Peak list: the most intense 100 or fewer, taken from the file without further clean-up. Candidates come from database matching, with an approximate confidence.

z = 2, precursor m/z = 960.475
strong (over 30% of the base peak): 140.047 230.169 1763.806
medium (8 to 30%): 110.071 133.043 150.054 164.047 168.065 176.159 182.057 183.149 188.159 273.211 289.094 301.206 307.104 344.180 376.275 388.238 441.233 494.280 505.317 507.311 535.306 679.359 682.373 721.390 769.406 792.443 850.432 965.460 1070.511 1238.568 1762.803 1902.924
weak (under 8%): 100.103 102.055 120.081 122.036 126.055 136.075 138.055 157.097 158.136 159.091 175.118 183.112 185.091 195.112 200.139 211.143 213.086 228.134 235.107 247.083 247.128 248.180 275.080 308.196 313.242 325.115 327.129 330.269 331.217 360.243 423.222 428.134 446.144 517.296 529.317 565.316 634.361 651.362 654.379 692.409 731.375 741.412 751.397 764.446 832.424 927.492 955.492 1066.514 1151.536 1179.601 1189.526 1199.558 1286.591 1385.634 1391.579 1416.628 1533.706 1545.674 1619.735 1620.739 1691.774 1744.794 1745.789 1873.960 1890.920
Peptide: (tmt)-ASFFSWDESEEK(tmt), 99%
PTMs: a TMT 6/10/11-plex tag on the N-terminus and a TMT 6/10/11-plex tag on K12
Calculated monoisotopic mass: 1918.9355 Da
Intensity explained: 42%
Bonds covered: 11 of 11
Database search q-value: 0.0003
Species: Nematostella vectensis
Neutral mass: 1918.935 Da
Fragment annotation: imm(E) at 102.055; imm(F) at 120.081; imm(W) at 159.091; intact tag at 230.169; a1 at 273.211; b1 at 301.206; a2 at 360.243; y1 at 376.275; b2 at 388.238; y2 at 505.317; a3 at 507.311; b3-18 at 517.296; b3 at 535.306; y3 at 634.361; a4 at 654.379; b4 at 682.373; y4 at 721.390; a5 at 741.412; b5-18 at 751.397; b5 at 769.406; y5-18 at 832.424; y5 at 850.432; a6 at 927.492; b6 at 955.492; y6 at 965.460; b7 at 1070.511; y7 at 1151.536; b8 at 1199.558; y8 at 1238.568; b9 at 1286.591; y9 at 1385.634; y11 at 1619.735

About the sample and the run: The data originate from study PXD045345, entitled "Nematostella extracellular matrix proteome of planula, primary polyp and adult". Material from Nematostella vectensis was analysed. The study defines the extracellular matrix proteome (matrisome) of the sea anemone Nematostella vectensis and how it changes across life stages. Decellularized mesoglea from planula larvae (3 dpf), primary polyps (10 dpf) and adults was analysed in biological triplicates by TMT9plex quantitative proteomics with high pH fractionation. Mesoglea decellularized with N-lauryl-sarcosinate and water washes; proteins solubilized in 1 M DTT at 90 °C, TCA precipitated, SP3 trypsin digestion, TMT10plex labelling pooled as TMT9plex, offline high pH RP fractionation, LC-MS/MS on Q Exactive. The sample: material: decellularized mesoglea (extracellular matrix). The proteins had been digested by trypsin. The spectra were recorded on Q Exactive.